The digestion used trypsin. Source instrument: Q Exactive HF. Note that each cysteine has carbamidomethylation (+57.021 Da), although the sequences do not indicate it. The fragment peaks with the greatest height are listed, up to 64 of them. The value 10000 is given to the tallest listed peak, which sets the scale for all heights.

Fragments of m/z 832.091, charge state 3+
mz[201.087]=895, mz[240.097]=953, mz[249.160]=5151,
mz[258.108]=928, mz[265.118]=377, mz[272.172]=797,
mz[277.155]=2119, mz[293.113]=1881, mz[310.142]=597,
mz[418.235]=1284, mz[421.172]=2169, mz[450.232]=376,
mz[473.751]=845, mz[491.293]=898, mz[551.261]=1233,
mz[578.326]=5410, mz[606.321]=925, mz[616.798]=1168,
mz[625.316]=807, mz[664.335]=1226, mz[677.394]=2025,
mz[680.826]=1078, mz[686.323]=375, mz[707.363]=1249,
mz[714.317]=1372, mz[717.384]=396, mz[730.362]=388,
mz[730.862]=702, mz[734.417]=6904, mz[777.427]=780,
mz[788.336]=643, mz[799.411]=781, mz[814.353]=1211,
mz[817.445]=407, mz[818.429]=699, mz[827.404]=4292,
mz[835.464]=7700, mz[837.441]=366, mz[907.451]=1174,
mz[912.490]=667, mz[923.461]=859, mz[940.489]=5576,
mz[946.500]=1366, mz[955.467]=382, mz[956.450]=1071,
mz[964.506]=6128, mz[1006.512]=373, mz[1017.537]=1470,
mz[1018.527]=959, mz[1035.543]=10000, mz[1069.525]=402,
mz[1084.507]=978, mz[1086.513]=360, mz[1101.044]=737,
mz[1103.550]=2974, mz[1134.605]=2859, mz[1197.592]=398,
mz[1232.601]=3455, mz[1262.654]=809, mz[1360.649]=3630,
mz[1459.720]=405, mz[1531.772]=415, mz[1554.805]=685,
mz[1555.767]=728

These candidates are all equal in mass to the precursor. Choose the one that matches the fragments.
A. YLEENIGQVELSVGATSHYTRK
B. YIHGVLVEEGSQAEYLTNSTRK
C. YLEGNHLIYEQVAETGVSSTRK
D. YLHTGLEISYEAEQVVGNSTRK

Option C, YLEGNHLIYEQVAETGVSSTRK. In terms of matched b and y ions, the counts are 2 for A, 2 for B, 20 for C and 2 for D.

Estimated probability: 99%
Fragment ions: int. AE = 201.087; int. EQ-H2O = 240.097; a2 = 249.160; int. EQ = 258.108; int. YE-CO = 265.118; b2 = 277.155; int. YE = 293.113; y8++ = 418.235; int. YEQ = 421.172; y9-H2O++ = 473.751; y4 = 491.293; y5 = 578.326; b10++ = 616.798; y6 = 677.394; b11++ = 680.826; a6 = 686.323; b6 = 714.317; y7-NH3 = 717.384; b12++ = 730.362; y7 = 734.417; a7 = 799.411; y8-H2O = 817.445; y8-NH3 = 818.429; b7 = 827.404; y8 = 835.464; a8 = 912.490; b8-NH3 = 923.461; b8 = 940.489; y9-H2O = 946.500; y9 = 964.506; y10-H2O = 1017.537; y10-NH3 = 1018.527; y10 = 1035.543; b9-NH3 = 1086.513; y20-NH3++ = 1101.044; b9 = 1103.550; y11 = 1134.605; b10 = 1232.601; b11 = 1360.649; b12 = 1459.720